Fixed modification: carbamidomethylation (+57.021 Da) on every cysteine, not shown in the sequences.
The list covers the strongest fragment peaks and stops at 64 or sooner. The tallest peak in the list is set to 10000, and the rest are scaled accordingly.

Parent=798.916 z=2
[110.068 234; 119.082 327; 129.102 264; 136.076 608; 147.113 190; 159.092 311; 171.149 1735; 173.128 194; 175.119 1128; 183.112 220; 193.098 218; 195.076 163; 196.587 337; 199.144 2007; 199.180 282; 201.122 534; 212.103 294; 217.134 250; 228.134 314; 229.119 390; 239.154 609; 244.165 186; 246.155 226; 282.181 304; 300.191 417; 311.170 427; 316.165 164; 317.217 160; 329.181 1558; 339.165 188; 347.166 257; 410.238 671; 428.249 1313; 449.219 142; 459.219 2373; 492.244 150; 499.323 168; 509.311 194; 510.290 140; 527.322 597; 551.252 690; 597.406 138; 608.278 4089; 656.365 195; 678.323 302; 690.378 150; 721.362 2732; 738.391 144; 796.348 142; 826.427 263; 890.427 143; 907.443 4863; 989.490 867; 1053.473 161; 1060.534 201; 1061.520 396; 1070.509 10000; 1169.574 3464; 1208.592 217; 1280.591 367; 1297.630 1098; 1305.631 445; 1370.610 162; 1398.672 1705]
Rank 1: VVTQVYWIGGFGDR
Assignment confidence: 0.99
PTMs: none
Molecular formula: C75H109N19O20
Monoisotopic mass: 1595.8096 Da
Share of listed intensity explained: 80%
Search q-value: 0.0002
Protein match: CREG-like beta-barrel domain-containing protein (SMACR_05242, A0A8S8ZVR1)
Residues: 288-301
Cleavage: one end was not made by the enzyme
Residues whose order the peaks leave open: G10-F11, G12-D13
Interpreted peaks:
1070.509	y9
907.443	y8
608.278	y6
1169.574	y10
721.362	y7
199.144	b2
171.149	a2
1398.672	y12
329.181	int(VTQ)
428.249	b4
175.119	y1
1297.630	y11
551.252	y5
410.238	b4-H2O
136.076	immonium Y
527.322	b5
201.122	int(VT)
311.170	int(VTQ-H2O)
300.191	b3
1280.591	y11-NH3
228.134	int(QV)
159.092	immonium W
282.181	b3-H2O
347.166	y3
183.112	int(VT-H2O)
509.311	b5-H2O
173.128	int(VT-CO)
499.323	a5
1053.473	y9-NH3
690.378	b6
492.244	int(TQVY)
449.219	int(VYW)
510.290	b5-NH3

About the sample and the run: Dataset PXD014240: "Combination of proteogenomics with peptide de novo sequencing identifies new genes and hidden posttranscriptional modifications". The sample was taken from Sordaria macrospora. Recorded for this sample: strain: R19027 (wild type); genotype: wild type; genome: PRJNA391581; material: mycelium; time: 7 days; medium: BMM liquid medium; method: trypsin digestion, pH 8. The protein sample was treated with trypsin for digestion.